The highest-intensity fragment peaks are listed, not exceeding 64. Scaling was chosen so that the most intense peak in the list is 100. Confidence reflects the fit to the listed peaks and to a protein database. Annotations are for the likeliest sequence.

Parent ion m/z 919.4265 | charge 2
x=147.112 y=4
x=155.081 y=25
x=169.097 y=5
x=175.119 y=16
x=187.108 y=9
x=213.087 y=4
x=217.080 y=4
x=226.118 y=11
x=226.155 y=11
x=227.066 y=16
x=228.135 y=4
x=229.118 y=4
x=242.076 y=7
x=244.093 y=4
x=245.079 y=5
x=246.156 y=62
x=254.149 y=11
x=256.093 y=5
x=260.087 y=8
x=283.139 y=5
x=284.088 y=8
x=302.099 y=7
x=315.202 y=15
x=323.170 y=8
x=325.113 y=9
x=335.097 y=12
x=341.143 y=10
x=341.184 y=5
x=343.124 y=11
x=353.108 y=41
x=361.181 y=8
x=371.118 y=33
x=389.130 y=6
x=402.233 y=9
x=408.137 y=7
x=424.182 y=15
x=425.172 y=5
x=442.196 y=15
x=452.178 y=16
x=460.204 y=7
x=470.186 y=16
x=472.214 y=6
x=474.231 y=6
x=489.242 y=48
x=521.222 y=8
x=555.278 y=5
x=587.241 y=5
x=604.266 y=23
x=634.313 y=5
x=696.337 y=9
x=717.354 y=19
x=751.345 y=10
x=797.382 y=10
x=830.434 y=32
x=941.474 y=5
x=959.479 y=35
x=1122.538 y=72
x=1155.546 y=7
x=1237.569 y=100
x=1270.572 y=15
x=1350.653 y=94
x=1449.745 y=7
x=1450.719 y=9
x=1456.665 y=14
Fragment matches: 175.12 y1 | 246.16 y2 | 361.18 y3 | 489.24 y4 | 604.27 y5 | 717.35 y6 | 830.43 y7 | 959.48 y8 | 1122.54 y9 | 1237.57 y10 | 1350.65 y11 | 797.38 y14 2+ | 245.08 b2 | 302.10 b3 | 389.13 b4 | 472.21 y4-NH3 | 587.24 y5-NH3 | 941.47 y8-H2O | 227.07 b2-H2O | 284.09 b3-H2O | 371.12 b4-H2O | 470.19 b5-H2O | 217.08 a2 | 169.10 SV-H2O internal | 187.11 SV internal | 229.12 ID internal | 242.08 DGS-H2O internal | 244.09 DQ internal | 260.09 DGS internal | 408.14 DYE internal | 521.22 IDYE internal
Proposed peptides:
1) EDGSVIDYELIDQDAR 99%
Formula: C77H120N20O32
Precursor error: +0.4 ppm
Explained intensity: 66%
Bond coverage: 14 of 15
Protein match: Annexin A2 (ANXA2, P07355)
Position in protein: 181-196
Species: Homo sapiens

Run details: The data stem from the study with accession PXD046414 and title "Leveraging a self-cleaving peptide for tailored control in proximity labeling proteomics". The specimen is from Homo sapiens. Recorded for this sample: material: cells; extract: streptavidin pull-down of biotinylated proteins. Proteolysis: trypsin. The experiment used Q Exactive HF as its mass spectrometer. Peaks come from MaxQuant's processed lists, in which most multiply charged fragments are given as 1+.